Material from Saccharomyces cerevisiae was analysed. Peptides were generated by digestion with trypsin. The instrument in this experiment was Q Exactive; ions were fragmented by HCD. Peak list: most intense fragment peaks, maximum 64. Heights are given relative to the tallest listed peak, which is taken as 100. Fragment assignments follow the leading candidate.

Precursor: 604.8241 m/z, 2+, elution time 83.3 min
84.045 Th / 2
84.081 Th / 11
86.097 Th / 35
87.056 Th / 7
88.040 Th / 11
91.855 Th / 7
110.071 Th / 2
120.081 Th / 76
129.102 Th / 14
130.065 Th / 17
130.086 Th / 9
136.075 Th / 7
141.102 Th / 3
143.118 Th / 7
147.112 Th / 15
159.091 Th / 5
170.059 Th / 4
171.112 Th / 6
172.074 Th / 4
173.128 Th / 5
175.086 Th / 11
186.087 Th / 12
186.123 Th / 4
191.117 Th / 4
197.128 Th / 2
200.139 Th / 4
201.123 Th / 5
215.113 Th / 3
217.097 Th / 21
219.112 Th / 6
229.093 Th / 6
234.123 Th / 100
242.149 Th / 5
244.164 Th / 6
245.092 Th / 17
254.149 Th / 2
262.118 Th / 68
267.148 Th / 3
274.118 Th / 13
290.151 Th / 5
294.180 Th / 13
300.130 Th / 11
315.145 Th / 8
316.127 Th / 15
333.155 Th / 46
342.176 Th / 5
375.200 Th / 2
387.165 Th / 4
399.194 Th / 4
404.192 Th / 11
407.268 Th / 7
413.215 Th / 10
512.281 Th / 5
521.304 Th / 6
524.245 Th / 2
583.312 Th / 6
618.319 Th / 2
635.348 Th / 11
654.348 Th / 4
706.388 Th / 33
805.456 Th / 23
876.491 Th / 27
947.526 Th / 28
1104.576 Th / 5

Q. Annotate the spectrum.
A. y1 +K (147.112) | y2 +F (294.180) | y3 +L (407.268) | y4 +N (521.304) | y5 +N (635.348) | y6 +A (706.388) | y7 +V (805.456) | y8 +A (876.491) | y9 +A (947.526) | b2 +NF (262.118) | b3 +A (333.155) | b4 +A (404.192) | y1-H2O (129.102) | y1-NH3 (130.086) | y5-NH3 (618.319) | b2-NH3 (245.092) | b3-H2O (315.145) | b3-NH3 (316.127) | b4-NH3 (387.165) | a1 (87.056) | a2 (234.123) | int AV-CO (143.118) | int AV (171.112) | int AN (186.087) | int FA-CO (191.117) | int FA (219.112) | int NN (229.093) | int AAV (242.149) | int FAA (290.151) | int ANN (300.130) | int NNL (342.176) | int NLF (375.200) | int VANN (399.194) | int ANNL (413.215) | immonium K-NH3 (84.081) | immonium L/I (86.097) | immonium F (120.081)

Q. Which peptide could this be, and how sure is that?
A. NFAAVANNLFK (99%)

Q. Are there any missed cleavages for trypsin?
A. No, none.

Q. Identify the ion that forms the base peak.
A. The ion a2 gives the peak at m/z 234.123; it corresponds to the first 2 residues (NF), charge 1+, minus CO.

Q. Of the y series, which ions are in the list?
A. y1, y2, y3, y4, y5, y6, y7, y8 and y9.

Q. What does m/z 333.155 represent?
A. The ion at m/z 333.155 is b3, corresponding to the first 3 residues (NFA), charge 1+.